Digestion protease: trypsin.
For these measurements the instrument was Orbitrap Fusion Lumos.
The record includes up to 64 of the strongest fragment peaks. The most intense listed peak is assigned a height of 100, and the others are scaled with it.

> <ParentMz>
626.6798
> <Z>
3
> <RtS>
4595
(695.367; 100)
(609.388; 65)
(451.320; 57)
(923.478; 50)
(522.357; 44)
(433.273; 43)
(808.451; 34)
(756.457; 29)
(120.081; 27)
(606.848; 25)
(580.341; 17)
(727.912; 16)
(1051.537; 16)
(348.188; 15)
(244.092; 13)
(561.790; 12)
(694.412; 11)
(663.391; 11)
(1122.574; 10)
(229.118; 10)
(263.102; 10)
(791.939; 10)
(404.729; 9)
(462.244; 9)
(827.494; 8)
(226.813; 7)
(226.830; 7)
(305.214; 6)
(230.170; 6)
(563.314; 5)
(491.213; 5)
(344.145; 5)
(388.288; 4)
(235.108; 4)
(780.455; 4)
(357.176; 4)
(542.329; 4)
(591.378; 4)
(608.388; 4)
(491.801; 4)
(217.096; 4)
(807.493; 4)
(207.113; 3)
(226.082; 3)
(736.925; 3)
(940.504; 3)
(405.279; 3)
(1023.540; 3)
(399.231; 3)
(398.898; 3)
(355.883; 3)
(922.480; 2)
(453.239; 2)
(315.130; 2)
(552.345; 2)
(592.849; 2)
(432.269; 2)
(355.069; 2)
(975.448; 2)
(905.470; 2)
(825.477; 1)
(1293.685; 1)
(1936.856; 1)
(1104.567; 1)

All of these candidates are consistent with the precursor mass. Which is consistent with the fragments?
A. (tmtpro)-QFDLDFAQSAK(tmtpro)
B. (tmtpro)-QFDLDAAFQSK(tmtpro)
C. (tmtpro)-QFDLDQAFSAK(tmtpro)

Candidate C. b and y ions that find a matching peak: 8 for A, 6 for B and 12 for C.

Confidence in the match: 99%
Labelled peaks:
120.081,immonium F
207.113,internal FS-CO
217.096,internal FS-H2O
229.118,internal DL
235.108,internal FS
244.092,internal DQ
263.102,internal FD
305.214,whole tag
315.130,internal DQA
344.145,internal DLD
357.176,internal LDQ
405.279,a1
433.273,b1
451.320,y1
491.213,internal FDLD
522.357,y2
552.345,a2
563.314,b2-NH3
580.341,b2
591.378,y3-H2O
609.388,y3
695.367,b3
756.457,y4
780.455,a4
808.451,b4
827.494,y5
905.470,b5-H2O
923.478,b5
1023.540,a6
1051.537,b6
1104.567,b7-H2O
1122.574,b7